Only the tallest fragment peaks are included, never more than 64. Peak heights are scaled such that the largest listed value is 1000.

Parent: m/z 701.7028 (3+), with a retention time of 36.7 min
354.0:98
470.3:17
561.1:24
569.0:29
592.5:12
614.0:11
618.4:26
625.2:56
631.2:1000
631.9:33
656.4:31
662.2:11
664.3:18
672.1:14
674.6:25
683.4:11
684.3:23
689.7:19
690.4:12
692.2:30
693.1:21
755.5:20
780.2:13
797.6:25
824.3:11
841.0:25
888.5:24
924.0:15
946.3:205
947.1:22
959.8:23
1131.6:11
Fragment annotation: y17+++ 631.2 | y6 656.4 | y7 755.5 | y14++ 797.6 | y15++ 841.0 | y16-H2O++ 888.5 | y17++ 946.3
Potential peptides:
1. LVPLSHDDDKEVVSVHSAR - confident, 99%
Mods: none | Chemical formula: C90H147N27O31 | Error: +5.2 ppm | Share of listed intensity explained: 69% | Bond coverage: 5 of 18 | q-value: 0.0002 | Precursor neutral mass: 2102.087 Da | Order not shown by the fragments: L1-V2, P3-L4, H6-V12, S14-R19

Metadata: Organism of origin: Acidithiobacillus caldus. The sample: strain: DSM 8584; genome: GCF_000175575.2; setting: axenic continuous culture, 38 °C; medium: Mackintosh basal salt medium with 5 mM potassium tetrathionate, pH 2.0. The proteins had been digested by trypsin. Setup: LTQ Orbitrap Elite, CID. Fragment m/z values are accurate only to about 0.5.